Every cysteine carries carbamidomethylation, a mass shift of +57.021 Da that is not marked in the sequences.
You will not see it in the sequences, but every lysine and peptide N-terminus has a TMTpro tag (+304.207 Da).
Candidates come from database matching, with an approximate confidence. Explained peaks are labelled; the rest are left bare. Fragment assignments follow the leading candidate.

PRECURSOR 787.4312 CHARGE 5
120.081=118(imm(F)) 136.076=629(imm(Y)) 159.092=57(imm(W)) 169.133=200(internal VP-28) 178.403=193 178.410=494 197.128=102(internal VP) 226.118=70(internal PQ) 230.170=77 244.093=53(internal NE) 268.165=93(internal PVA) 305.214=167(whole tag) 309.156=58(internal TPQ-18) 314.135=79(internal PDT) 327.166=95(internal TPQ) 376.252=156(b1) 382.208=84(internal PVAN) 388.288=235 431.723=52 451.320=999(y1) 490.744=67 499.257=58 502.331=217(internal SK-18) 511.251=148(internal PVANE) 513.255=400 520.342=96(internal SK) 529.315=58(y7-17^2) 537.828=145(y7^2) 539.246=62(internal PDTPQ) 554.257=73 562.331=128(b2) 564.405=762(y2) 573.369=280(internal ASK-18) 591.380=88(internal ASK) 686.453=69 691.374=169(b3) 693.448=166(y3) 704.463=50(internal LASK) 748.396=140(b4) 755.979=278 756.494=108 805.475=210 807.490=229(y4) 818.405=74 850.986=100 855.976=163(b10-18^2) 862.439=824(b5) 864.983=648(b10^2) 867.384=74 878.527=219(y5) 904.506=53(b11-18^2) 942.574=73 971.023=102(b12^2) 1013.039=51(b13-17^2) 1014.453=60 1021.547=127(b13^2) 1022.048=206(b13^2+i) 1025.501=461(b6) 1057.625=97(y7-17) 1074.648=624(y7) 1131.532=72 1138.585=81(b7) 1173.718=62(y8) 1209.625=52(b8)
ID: AWEGNYLASKPDTPQTSGTFVPVANELK, probability 99%
Calculated monoisotopic mass: 3932.1142 Da
Mass error: +1.4 ppm
Bond coverage: 18 of 27
Protein match: Unconventional myosin-Id (MYO1D, O94832)
Protein's organism: Homo sapiens
Measured neutral mass: 3932.120 Da

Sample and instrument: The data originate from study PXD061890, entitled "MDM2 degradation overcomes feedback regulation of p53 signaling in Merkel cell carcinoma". Biological source: Homo sapiens. Digestion enzyme: trypsin. Acquisition: HCD on Orbitrap Fusion Lumos.